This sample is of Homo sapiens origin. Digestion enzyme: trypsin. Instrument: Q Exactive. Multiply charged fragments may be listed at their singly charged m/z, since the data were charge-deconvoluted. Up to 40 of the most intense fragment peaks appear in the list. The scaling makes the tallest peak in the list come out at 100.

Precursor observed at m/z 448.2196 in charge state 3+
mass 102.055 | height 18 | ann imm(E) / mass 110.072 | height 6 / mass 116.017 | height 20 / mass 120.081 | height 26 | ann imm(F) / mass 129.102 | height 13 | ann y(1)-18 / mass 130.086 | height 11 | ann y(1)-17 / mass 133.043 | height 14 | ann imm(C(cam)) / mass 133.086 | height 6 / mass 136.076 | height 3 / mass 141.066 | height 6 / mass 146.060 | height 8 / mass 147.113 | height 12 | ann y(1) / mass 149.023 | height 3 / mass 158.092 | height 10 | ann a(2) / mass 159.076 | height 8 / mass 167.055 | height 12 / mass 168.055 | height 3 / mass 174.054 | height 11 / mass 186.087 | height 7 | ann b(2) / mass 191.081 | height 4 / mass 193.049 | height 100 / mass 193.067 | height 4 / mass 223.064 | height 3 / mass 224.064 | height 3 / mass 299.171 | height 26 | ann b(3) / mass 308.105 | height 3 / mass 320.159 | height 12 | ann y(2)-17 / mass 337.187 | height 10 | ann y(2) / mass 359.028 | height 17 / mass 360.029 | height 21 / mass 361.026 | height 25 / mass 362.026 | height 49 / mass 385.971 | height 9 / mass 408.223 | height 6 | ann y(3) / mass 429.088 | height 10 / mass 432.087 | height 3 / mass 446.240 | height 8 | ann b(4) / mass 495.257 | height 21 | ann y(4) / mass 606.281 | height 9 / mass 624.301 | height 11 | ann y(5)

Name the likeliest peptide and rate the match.
NALFC[Carbamidomethyl]LESAW[Trp->Kynurenin]K, 90%